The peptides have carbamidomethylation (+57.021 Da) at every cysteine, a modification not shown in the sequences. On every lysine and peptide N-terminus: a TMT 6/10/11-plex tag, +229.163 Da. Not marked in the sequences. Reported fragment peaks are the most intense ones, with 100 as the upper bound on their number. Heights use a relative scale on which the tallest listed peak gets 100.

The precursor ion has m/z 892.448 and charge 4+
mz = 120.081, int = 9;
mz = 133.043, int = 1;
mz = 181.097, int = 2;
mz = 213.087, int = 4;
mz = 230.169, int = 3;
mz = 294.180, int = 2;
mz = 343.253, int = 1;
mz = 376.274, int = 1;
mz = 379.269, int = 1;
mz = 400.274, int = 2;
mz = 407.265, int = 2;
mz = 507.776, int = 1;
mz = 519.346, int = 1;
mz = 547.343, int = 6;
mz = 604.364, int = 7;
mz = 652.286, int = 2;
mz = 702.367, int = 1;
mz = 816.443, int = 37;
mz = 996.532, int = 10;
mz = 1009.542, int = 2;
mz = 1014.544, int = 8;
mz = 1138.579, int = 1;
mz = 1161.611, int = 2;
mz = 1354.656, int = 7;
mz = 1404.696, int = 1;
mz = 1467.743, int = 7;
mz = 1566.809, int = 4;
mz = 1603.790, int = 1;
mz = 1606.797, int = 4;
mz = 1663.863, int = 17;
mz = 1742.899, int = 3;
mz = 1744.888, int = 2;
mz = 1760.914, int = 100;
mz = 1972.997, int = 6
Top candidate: IGFGPDPTFSSCVPDPPVISEEKGPCYR (99%)
Modifications: only the fixed ones
Chemical formula: C154[13C]8H246N36[15N]2O48S2
Intensity explained: 96%
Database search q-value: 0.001
Protein: Latent-transforming growth factor beta-binding protein 1 (LTBP1, Q14766)
Position in protein: 654-681
Measured neutral mass: 3565.763 Da
Residues the ladder does not order: P5-D6, P7-T8, S10-V13, P14-D15, S20-E21, G24-R28
Peak assignments: {"immonium F": 120.08, "immonium C(cam)": 133.04, "int PD": 213.09, "cleaved tag": 230.17, "int PPV": 294.18, "b1": 343.25, "b2": 400.27, "int PPVI": 407.27, "a3": 519.35, "b3": 547.34, "b4": 604.36, "y5": 652.29, "b6": 816.44, "b8-H2O": 996.53, "y6": 1009.54, "b8": 1014.54, "y7": 1138.58, "b9": 1161.61, "y9": 1354.66, "y10": 1467.74, "y11": 1566.81, "b26-NH3++": 1606.80, "y12": 1663.86, "y13-H2O": 1742.90, "y13": 1760.91, "y15": 1973.00}

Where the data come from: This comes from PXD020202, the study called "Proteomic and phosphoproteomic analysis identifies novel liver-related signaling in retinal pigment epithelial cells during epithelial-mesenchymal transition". Taxonomy: Homo sapiens. Recorded for this sample: strain: hiPSC-derived retinal pigment epithelium (from IMR-90 fibroblast iPSCs); material: cells. The digesting enzyme was trypsin. Instrument = Q Exactive. Fragments with a clear isotope pattern were recalculated as singly charged ions.